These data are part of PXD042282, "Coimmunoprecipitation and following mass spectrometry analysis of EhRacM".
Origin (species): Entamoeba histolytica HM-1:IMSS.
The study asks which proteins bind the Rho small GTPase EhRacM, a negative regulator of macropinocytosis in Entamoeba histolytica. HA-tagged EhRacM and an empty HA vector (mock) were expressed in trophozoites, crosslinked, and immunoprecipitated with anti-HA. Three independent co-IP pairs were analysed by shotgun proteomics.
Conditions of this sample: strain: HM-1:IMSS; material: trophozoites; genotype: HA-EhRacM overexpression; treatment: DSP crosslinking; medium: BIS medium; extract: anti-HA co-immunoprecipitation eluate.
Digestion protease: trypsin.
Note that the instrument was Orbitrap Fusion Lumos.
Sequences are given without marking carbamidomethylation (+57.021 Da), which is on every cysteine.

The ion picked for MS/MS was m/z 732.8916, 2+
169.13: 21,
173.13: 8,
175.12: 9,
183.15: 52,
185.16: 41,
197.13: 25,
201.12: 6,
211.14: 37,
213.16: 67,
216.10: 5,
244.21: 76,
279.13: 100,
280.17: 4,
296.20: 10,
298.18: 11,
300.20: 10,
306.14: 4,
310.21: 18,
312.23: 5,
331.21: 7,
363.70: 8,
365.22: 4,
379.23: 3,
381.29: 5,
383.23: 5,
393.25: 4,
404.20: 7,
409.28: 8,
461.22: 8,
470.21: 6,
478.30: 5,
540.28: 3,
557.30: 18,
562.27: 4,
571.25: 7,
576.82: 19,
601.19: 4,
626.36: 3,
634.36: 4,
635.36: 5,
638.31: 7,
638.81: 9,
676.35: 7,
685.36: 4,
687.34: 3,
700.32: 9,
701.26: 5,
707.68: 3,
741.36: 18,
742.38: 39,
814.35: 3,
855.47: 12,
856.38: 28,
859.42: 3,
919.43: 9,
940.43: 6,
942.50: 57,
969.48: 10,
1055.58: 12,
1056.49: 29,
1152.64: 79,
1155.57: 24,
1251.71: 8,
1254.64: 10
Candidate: LPVVSIN[Deamidated]GLTCYK
Match confidence: very strong, 99%
Formula: C66H109N15O20S
Precursor error: -0.5 ppm
From protein: Gal/GalNAc lectin heavy subunit, putative (EHI_046650, C4M7A1)
Protein's organism: Entamoeba histolytica
Order taken from the database: G8-L9, C11-K13
Explained peaks: 183.15 [a2], 211.14 [b2], 296.20 [internal PVV], 310.21 [b3], 381.29 [a4], 383.23 [internal PVVS], 409.28 [b4], 470.21 [y3], 478.30 [b5-18], 571.25 [y4], 676.35 [y12^2], 741.36 [y6], 856.38 [y7], 969.48 [y8], 1155.57 [y10], 1254.64 [y11]